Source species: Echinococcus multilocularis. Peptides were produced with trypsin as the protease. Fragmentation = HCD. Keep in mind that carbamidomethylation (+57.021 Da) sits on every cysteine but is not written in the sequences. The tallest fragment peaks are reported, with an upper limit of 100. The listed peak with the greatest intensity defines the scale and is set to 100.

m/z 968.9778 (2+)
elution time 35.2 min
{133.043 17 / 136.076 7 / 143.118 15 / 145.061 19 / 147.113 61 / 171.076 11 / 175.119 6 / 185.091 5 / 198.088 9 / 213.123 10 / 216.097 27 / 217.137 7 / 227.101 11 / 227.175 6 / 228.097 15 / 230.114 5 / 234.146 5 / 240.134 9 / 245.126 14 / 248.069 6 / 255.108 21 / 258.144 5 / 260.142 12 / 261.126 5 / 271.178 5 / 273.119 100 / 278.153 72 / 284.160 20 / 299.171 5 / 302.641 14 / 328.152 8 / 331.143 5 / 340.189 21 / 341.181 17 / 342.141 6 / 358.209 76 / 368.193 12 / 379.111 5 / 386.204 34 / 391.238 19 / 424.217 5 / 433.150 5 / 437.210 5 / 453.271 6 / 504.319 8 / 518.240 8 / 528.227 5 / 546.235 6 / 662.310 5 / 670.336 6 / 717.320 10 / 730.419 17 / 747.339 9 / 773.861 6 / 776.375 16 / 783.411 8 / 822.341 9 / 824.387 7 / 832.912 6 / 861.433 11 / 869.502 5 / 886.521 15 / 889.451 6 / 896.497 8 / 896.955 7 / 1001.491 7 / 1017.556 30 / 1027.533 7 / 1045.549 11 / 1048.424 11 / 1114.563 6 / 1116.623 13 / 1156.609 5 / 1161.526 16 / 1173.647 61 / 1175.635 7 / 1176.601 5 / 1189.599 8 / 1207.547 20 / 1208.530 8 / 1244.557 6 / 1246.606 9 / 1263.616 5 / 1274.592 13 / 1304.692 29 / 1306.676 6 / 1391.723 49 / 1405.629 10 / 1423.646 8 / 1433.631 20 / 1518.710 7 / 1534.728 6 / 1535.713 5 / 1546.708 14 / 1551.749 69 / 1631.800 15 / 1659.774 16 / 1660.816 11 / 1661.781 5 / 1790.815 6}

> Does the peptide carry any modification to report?
The answer is no.

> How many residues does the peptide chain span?
Residue count: 18.

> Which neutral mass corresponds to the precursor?
Applying (m/z − 1.00728) × 2 yields 1935.941 Da.

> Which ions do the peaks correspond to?
y1 at 147.113; y2 at 278.153; y3 at 391.238; y4 at 504.319; y6 at 730.419; y7 at 886.521; y8 at 1017.556; y9 at 1116.623; y10 at 1173.647; y11 at 1304.692; y12 at 1391.723; y13 at 1551.749; y13(2+) at 776.375; y14(2+) at 832.912; y15(2+) at 861.433; y16(2+) at 896.955; b2 at 145.061; b3 at 216.097; b4 at 273.119; b5 at 386.204; b6 at 546.235; b12 at 1207.547; b14 at 1433.631; b14(2+) at 717.320; b15 at 1546.708; b15(2+) at 773.861; b16 at 1659.774; b17 at 1790.815; y2-18 at 260.142; y2-17 at 261.126; y7-17 at 869.502; y10-17 at 1156.609; y13-17 at 1534.728; b3-18 at 198.088; b4-18 at 255.108; b5-18 at 368.193; b6-18 at 528.227; a4 at 245.126; a5 at 358.209; a6 at 518.240; a14 at 1405.629; a16 at 1631.800; internal-PE at 227.101; internal-LI at 227.175; internal-CS at 248.069; internal-GAGI at 299.171; internal-GIC at 331.143; internal-PEL at 340.189; internal-CSM at 379.111; internal-PELI at 453.271; imm C(cam) at 133.043

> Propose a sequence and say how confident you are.
SGAGICSMGVMRPELIMK - firm

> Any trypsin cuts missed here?
Missed cleavages: none.